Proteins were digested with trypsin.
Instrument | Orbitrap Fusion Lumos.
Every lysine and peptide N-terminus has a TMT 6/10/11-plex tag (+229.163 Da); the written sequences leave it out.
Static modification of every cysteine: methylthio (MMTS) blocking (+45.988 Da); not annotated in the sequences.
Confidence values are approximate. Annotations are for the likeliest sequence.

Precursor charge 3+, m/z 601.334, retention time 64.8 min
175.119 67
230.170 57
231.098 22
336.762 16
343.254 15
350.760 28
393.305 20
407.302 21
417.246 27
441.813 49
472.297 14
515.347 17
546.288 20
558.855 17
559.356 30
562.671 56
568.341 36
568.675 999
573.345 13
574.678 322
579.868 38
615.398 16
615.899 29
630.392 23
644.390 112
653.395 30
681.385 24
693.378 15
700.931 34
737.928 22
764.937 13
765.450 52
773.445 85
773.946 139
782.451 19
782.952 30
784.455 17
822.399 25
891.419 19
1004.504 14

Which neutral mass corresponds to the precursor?
First m/z − 1.00728, then × 3: 1800.980 Da.

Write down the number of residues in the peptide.
Residues: 10.

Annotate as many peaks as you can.
mz,ion
175.119,y1 +R
417.246,y3 +IE
546.288,y4 +E
822.399,y6 +FE
343.254,b1 +L
350.760,b2²⁺ +K
407.302,b3²⁺ +L
693.378,b7²⁺
891.419,y7-H3PO4
1004.504,y8-H3PO4
681.385,y9-H3PO4²⁺
441.813,b4-H3PO4²⁺
515.347,b5-H3PO4²⁺
579.868,b6-H3PO4²⁺
644.390,b7-H3PO4²⁺
700.931,b8-H3PO4²⁺
765.450,b9-H3PO4²⁺
568.675,parent-H3PO4³⁺
230.170,cleaved tag

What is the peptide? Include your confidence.
1. LKLS[+79.9663]FEEIER 99%

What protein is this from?
Nexilin (Nexn, Q7TPW1), residues 241 to 250.

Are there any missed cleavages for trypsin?
n = 1; after K2.

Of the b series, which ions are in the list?
b1, b2, b3 and b7.

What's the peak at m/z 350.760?
mz=350.760; ion=b2²⁺; description=the first 2 residues (LK), charge 2+